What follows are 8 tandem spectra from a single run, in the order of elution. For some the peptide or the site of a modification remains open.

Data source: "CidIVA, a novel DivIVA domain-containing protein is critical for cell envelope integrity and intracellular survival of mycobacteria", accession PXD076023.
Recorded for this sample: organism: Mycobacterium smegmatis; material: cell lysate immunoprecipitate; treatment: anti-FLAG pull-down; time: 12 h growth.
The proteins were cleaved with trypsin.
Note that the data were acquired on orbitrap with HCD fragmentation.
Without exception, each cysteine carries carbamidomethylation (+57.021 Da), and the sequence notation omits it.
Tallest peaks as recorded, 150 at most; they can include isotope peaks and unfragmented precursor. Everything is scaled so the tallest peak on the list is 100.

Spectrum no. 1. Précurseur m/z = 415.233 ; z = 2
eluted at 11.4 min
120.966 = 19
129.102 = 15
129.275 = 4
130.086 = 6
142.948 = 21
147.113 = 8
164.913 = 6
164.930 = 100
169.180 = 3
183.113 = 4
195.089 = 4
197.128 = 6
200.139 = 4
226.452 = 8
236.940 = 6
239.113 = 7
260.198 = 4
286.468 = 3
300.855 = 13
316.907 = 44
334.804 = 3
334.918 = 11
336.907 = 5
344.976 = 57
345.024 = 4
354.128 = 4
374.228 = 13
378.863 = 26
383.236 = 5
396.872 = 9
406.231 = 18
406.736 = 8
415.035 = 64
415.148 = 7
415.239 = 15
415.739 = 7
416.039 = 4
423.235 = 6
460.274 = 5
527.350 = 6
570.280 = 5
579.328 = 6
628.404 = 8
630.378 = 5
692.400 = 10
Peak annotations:
ion	m/z
y1	147.113
y2	260.198
y6	692.400
b2	239.113
b4	423.235
b5	570.280
y1-H2O	129.102
y1-NH3	130.086
y6-CH4SO	628.404
precursor-CH4SO++	383.236
precursor-H2O++	406.231
precursor-H2O++ 13C	406.736
Sequences that fit:
#1 HTALM[Oxidation]LK, 90%
Mods: oxidation on M5 | Intensity explained: 17%

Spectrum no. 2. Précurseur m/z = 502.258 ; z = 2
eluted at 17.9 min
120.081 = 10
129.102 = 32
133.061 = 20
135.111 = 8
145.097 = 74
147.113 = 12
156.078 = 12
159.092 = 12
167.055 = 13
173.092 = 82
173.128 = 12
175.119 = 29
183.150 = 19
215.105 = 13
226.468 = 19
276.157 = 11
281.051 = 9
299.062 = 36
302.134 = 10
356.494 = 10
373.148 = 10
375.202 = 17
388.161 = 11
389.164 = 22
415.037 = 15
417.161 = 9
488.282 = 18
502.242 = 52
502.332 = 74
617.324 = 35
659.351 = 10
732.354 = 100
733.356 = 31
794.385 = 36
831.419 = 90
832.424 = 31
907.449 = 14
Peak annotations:
ion	m/z
y1	175.119
y3	375.202
y4	488.282
y5	617.324
y6	732.354
y7	831.419
b2	173.092
a2	145.097
y6 13C	733.356
y7 13C	832.424
Sequences that fit:
#1 TAVDEIAER, 99%
Mods: none | Intensity explained: 50%

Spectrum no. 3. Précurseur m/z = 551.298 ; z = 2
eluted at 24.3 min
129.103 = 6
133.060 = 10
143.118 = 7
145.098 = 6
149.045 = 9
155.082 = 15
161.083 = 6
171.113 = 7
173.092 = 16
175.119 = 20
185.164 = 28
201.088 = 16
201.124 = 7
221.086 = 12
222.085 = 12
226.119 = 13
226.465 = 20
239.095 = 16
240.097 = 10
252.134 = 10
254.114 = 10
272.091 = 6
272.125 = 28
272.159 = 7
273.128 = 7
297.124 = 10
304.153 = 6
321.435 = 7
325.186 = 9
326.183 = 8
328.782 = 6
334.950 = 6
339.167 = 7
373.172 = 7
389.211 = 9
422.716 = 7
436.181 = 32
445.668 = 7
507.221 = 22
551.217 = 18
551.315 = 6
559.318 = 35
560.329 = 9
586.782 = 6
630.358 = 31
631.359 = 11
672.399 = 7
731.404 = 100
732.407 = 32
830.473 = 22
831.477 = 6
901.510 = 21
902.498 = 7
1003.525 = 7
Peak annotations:
ion	m/z
y1	175.119
y3	389.211
y5	559.318
y6	630.358
y7	731.404
y8	830.473
y9	901.510
b2	201.088
b3	272.125
b3-H2O	254.114
a2	173.092
int. AV-CO	143.118
int. AV	171.113
int. VT	201.124
int. AVT	272.159
b3 13C	273.128
y6 13C	631.359
y7 13C	732.407
y8 13C	831.477
Sequences that fit:
#1 EAAVTAGLVDR, 99%
Mods: none | Intensity explained: 51%

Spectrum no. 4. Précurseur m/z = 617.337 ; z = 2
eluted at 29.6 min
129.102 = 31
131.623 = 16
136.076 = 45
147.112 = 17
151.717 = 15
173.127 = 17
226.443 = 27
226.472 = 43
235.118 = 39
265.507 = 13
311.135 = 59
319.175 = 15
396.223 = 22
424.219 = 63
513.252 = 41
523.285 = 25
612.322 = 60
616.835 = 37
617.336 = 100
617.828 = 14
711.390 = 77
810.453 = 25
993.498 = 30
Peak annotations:
ion	m/z
y5	513.252
y6	612.322
y7	711.390
y8	810.453
b3	311.135
b4	424.219
b5	523.285
a4	396.223
precursor++	617.336
Sequences that fit:
#1 [Gln->pyro-Glu]-QAQLVVVGSHGR, 90%
Mods: cyclisation to pyroglutamate on the N-terminus | Intensity explained: 57%

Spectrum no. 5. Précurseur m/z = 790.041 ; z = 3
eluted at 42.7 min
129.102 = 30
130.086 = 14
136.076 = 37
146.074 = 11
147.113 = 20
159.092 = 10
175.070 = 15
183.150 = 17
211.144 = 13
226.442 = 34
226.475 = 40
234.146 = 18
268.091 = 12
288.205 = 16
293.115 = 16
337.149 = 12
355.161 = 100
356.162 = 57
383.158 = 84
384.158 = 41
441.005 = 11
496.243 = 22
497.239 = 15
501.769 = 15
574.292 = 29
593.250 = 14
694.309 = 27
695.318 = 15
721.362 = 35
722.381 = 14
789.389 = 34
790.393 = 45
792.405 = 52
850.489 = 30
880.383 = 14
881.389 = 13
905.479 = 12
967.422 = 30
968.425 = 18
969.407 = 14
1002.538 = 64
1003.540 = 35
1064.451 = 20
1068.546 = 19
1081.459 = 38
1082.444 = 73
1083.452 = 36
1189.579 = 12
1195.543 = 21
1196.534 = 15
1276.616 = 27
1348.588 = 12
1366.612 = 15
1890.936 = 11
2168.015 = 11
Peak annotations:
ion	m/z
y2	288.205
y5	574.292
y6	721.362
y7	792.405
y8	905.479
y9	1002.538
y9++	501.769
b2	293.115
b6	593.250
b15-H2O	1348.588
Y immonium	136.076
y9 13C	1003.540
Sequences that fit:
#1 YESAAAGGVDTASDAPIAFGNDLR, 90%
Mods: none | Intensity explained: 23%

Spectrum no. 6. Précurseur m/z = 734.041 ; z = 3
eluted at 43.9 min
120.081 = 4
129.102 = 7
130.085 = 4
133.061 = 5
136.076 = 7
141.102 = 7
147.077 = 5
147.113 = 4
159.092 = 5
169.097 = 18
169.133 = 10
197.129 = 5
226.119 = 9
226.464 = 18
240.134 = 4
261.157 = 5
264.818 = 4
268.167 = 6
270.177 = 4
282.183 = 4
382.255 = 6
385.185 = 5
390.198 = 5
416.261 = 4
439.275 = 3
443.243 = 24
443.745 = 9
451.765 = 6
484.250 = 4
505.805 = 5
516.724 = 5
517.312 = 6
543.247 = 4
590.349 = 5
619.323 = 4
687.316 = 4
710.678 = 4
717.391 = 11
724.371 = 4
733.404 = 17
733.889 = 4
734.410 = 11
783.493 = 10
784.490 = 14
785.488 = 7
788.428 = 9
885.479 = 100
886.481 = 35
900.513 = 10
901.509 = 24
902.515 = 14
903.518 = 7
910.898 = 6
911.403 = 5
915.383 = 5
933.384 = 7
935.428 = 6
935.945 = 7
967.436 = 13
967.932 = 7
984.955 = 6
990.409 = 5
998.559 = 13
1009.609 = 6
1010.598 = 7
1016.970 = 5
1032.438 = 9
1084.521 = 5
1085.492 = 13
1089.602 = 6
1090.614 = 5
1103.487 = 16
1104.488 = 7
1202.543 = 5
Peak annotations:
ion	m/z
y4	416.261
y5	517.312
y7	717.391
y8	788.428
y9	885.479
y9++	443.243
y10	998.559
b10	933.384
b11	1032.438
b12	1103.487
b13	1202.543
b10-H2O	915.383
int. PA-CO	141.102
int. PA	169.097
int. PAA	240.134
int. LPA	282.183
y9++ 13C	443.745
y9 13C	886.481
b12 13C	1104.488
Sequences that fit:
#1 ATGTDAEESAVAVLPAAETAVAR, 90%
Mods: none | Intensity explained: 43%

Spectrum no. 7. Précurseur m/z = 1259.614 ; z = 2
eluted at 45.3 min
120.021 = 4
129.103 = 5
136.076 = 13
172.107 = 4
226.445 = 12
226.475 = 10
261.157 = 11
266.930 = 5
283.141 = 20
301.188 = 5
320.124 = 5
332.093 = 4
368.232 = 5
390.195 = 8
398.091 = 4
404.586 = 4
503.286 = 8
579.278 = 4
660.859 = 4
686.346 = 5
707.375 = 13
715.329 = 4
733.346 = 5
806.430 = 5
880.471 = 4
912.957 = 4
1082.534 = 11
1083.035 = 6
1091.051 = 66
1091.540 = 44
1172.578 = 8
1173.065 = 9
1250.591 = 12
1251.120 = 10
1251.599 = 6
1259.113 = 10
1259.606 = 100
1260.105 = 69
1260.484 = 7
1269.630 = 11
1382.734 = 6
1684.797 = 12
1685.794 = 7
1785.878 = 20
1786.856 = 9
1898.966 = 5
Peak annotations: none
Sequences that fit: unassigned

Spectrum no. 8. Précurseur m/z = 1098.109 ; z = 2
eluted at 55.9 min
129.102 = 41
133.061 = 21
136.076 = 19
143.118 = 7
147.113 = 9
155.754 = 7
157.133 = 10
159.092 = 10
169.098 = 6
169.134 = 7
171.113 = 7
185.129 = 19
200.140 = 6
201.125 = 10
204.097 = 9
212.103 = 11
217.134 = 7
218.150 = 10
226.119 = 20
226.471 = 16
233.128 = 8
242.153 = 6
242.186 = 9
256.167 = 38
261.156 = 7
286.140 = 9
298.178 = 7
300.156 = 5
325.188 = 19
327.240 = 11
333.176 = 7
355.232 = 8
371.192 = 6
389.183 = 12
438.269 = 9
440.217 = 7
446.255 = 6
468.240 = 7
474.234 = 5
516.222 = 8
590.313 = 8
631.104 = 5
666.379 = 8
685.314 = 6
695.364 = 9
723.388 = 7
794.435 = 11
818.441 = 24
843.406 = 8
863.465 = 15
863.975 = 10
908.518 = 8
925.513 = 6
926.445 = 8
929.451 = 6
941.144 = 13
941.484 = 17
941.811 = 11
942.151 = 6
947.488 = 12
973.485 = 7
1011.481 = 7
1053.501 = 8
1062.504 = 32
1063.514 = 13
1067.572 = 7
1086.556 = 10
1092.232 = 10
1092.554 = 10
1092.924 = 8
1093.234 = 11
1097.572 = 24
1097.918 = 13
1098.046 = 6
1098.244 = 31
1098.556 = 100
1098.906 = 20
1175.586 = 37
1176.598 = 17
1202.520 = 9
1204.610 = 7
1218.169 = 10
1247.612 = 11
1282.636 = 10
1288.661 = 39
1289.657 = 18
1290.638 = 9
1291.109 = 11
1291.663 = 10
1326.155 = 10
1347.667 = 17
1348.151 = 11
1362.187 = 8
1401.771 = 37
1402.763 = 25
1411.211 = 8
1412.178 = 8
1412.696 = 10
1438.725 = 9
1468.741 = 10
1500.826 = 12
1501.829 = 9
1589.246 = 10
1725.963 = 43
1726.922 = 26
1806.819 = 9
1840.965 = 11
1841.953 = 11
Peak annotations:
ion	m/z
y1	147.113
y2	218.150
y3	333.176
y4	446.255
y8	818.441
y9	947.488
y10	1062.504
y11	1175.586
y12	1288.661
y13	1401.771
y14	1500.826
y16	1725.963
y16++	863.465
y17	1840.965
b2	185.129
b3	256.167
b4	355.232
b7	695.364
b8	794.435
y1-H2O	129.102
y2-H2O	200.140
y2-NH3	201.125
a2	157.133
a4	327.240
int. AVD	286.140
int. ALD	300.156
int. PQV	325.188
int. ALDA	371.192
int. PQVL	438.269
y10 13C	1063.514
y11 13C	1176.598
y12 13C	1289.657
y13 13C	1402.763
y14 13C	1501.829
y17 13C	1841.953
Sequences that fit:
#1 ALAVDPQVLLLDEPFGALDAK, 90%
Mods: none | Intensity explained: 42%